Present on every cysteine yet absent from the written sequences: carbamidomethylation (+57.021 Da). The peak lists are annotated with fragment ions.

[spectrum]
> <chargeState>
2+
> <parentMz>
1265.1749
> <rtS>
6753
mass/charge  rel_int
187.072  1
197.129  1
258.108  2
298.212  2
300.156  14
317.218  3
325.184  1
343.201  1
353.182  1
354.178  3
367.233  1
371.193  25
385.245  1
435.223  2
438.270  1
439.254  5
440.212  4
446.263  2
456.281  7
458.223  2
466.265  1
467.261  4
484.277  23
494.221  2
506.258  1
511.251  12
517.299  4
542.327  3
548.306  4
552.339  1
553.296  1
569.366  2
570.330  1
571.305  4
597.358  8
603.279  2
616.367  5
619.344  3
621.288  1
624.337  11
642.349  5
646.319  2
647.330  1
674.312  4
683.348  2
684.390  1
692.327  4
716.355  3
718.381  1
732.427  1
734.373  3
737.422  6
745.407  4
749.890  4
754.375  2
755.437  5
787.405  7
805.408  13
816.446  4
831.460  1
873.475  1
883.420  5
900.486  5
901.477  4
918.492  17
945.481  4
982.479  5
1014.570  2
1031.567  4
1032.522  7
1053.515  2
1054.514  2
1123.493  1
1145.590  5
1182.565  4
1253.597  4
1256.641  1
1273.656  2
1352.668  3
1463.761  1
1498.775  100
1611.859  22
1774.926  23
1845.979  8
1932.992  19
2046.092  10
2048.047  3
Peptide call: no confident match
Observed mass: 2528.335 Da

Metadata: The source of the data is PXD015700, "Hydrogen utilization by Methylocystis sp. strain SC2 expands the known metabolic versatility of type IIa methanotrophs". Source species: Methylocystis hydrogenophila. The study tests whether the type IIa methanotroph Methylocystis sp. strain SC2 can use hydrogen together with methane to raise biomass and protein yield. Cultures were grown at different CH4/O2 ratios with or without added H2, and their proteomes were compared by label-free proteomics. Sample details: strain: SC2; material: cells. Protein digestion was performed with trypsin. Spectrometer: Q Exactive.